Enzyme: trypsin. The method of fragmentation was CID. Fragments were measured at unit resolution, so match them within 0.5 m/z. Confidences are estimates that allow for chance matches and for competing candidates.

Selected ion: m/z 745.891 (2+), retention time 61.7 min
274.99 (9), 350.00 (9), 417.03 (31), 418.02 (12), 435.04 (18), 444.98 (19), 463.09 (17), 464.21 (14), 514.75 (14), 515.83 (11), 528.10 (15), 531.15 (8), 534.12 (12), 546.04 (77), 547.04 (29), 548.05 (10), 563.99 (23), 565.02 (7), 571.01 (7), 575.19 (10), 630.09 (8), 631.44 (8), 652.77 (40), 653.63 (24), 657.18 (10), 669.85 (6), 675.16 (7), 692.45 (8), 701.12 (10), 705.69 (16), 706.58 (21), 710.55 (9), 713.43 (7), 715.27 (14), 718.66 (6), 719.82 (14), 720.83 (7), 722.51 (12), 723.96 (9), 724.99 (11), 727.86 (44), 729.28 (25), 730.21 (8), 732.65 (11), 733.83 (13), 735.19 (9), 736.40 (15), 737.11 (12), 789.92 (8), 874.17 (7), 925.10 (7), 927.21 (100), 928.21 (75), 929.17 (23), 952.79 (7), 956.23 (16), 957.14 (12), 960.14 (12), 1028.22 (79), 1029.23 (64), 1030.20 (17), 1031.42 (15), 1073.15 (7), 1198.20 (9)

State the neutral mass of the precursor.
1489.767 Da, obtained as 2 × (m/z − 1.00728).

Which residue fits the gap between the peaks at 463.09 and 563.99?
A residue mass of 101.05, that of threonine (T), matches the observed gap of 100.90.

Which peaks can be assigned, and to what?
y5+ at 531.15; y6+ +V at 630.09; y7+ +A at 701.12; y9+ +PE at 927.21; y10+ +T at 1028.22; y10++ at 514.75; y11++ +I at 571.01; y12+ +G at 1198.20; b3+ +EYG at 350.00; b4+ +I at 463.09; b5+ +T at 563.99; b9+ at 960.14; b10+ +I at 1073.15; b2-H2O+ at 274.99; b4-H2O+ at 444.98; b5-H2O+ at 546.04; a4+ at 435.04; b5-H2O+ isotope at 547.04; b5+ isotope at 565.02; y9+ isotope at 928.21; y10+ isotope at 1029.23

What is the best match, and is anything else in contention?
EYGITPEAVIEAAK
ID confidence: high

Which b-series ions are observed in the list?
b3, b4, b5, b9 and b10.

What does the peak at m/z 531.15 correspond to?
m/z 531.15 is identified as y5+, representing the last 5 residues (IEAAK), charge 1+.